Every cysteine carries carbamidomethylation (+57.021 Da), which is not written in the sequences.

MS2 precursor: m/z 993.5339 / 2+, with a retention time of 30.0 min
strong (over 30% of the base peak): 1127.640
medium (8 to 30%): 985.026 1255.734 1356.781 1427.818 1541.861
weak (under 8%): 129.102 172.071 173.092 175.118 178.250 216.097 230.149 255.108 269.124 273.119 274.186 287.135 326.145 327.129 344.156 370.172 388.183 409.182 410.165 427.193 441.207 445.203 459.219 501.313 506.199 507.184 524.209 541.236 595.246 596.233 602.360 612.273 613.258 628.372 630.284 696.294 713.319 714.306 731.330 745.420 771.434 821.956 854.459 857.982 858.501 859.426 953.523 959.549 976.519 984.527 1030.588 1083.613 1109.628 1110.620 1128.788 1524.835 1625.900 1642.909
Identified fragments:
175.118 y(1) +R
274.186 y(2) +V
501.313 y(5) +GAV
602.360 y(6) +T
745.420 y(7) +E[Methyl]
858.501 y(8) +L
959.549 y(9) +T
1030.588 y(10) +A
1127.640 y(11) +P
1255.734 y(12) +K
628.372 y(12) 2+
1356.781 y(13) +T
1427.818 y(14) +A
1541.861 y(15) +N
771.434 y(15) 2+
1642.909 y(16) +T
821.956 y(16) 2+
172.071 b(2) +GN
273.119 b(3) +T
344.156 b(4) +A
445.203 b(5) +T
630.284 b(7) +NA
731.330 b(8) +T
859.426 b(9) +K
1109.628 y(11)-H2O
1110.620 y(11)-NH3
1524.835 y(15)-NH3
255.108 b(3)-H2O
326.145 b(4)-H2O
327.129 b(4)-NH3
427.193 b(5)-H2O
541.236 b(6)-H2O
612.273 b(7)-H2O
613.258 b(7)-NH3
713.319 b(8)-H2O
714.306 b(8)-NH3
984.527 parent-H2O 2+
985.026 parent-NH3 2+
173.092 internal-TA
216.097 internal-NT
230.149 internal-TK
269.124 internal-NTA-H2O
287.135 internal-NTA
388.183 internal-NTAT
Assignment: GNTATNATKPATLE[Methyl]TGAVVR, probability 0.90
PTMs: methylation on E14
Mass error: -0.5 ppm
Share of listed intensity explained: 87%
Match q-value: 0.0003
Protein: Elongation factor P (efp, A0A2A6EID5)
Protein positions: 143-162
Protein's organism: Prevotella intermedia
Stretches of unproven order: G1-N2, G16-V18

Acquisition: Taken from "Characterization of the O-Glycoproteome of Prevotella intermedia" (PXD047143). The sample material stems from Prevotella intermedia ATCC 25611 = DSM 20706. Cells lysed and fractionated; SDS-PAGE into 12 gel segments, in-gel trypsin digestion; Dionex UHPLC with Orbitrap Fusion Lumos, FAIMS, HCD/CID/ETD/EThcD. Recorded for this sample: strain: ATCC 25611. Cleaved with trypsin. Spectrometer: Orbitrap Fusion Lumos.